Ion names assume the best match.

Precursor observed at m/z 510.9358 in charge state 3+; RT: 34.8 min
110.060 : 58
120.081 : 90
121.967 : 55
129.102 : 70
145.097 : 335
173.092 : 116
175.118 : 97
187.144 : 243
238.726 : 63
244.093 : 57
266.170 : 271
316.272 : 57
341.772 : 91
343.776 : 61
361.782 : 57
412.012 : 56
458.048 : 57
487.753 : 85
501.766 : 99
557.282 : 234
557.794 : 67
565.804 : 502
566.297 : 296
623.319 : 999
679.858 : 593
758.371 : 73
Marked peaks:
  175.118 y_1+
  266.170 y_4++
  501.766 y_8++
  565.804 y_9++
  623.319 y_10++
  679.858 y_11++
  173.092 b_2+
  758.371 y_6-NH3+
  557.282 y_9-NH3++
  145.097 a_2+
  244.093 internal DQ
Potential peptides:
#1 ATIDQNLEDLRSR (confidence 99%)
Mods: none
Elemental formula: C62H107N21O24
Monoisotopic mass: 1529.7798 Da
Precursor mass error: +3.8 ppm
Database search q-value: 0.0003

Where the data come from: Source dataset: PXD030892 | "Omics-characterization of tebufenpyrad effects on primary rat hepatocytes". The biological source of the sample is Rattus norvegicus. Experimental condition: treatment: vehicle (DMSO); dose: 0 µM (1% DMSO); time: 24 h. Digestion protease: trypsin. Note that the instrument was Q Exactive.